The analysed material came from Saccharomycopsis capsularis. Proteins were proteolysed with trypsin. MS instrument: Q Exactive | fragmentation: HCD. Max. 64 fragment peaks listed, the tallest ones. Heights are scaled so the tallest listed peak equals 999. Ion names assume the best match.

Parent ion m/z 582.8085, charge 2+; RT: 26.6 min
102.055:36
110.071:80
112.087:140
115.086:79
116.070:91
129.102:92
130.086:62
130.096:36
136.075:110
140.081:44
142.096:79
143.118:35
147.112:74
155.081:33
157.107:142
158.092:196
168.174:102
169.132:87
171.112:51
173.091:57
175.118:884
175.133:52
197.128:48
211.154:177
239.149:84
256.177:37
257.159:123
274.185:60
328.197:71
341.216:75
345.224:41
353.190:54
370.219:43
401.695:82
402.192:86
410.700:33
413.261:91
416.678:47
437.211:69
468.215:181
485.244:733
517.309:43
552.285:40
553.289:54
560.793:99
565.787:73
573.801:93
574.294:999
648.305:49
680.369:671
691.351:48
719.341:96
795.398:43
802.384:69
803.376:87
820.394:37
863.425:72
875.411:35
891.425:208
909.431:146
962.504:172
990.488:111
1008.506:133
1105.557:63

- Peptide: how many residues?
  The peptide has 10 residues.

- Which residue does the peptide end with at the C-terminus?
  That is arginine (R).

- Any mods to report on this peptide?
  None.

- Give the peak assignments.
  y1 175.118
y2 274.185
y3 345.224
y5 517.309
y6 680.369
y7 795.398
y8 909.431
y9 1008.506
b2 256.177
b3 370.219
b4 485.244
b5 648.305
b6 719.341
b7 820.394
b7++ 410.700
b8 891.425
b9 990.488
y1-H2O 157.107
y1-NH3 158.092
y2-NH3 257.159
y3-NH3 328.197
b2-NH3 239.149
b3-NH3 353.190
b4-NH3 468.215
b7-H2O 802.384
b7-NH3 803.376
b7-H2O++ 401.695
b7-NH3++ 402.192
b8-H2O++ 437.211
a6 691.351
a9 962.504
p-H2O++ 573.801
p-NH3++ 574.294
internal AV-CO 143.118
internal AT-H2O 155.081
internal AV 171.112
internal AT 173.091
imm(R-NH3) 112.087
imm(Y) 136.075

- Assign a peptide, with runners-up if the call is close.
  RVNDYATAVR, 0.99